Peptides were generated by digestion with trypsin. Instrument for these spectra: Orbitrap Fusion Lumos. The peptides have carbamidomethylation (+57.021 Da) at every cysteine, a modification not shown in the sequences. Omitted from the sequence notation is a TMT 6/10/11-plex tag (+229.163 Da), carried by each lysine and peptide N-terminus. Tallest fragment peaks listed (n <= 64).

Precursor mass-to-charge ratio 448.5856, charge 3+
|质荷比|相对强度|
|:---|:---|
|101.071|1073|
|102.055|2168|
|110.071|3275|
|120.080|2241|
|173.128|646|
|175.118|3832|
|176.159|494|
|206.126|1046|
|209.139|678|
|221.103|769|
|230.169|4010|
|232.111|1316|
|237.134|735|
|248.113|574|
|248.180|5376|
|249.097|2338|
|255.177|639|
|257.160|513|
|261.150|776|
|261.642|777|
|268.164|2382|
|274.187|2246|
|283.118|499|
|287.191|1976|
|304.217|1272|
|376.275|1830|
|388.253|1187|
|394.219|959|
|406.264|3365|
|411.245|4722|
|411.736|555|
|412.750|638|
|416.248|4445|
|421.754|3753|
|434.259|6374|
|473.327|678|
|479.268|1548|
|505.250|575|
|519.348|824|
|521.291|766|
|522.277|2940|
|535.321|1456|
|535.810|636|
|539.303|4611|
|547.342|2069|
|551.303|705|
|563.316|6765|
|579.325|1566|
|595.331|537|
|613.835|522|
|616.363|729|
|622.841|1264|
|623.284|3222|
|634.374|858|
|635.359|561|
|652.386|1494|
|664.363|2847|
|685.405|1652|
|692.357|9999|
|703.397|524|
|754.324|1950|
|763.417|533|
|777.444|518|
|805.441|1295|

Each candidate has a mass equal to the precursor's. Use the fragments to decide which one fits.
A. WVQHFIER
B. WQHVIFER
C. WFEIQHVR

Answer: C

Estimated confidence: 99%
Fragment ions:
175.12: y1
274.19: y2
411.25: y3
206.13: y3++
539.30: y4
652.39: y5
261.15: y6+++
416.25: b1
563.32: b2
692.36: b3
805.44: b4
257.16: y2-NH3
394.22: y3-NH3
521.29: y4-H2O
522.28: y4-NH3
261.64: y4-NH3++
635.36: y5-NH3
763.42: y6-H2O
388.25: a1
535.32: a2
664.36: a3
777.44: a4
209.14: internal HV-CO
237.13: internal HV
101.07: immonium Q
102.06: immonium E
110.07: immonium H
120.08: immonium F
230.17: cleaved tag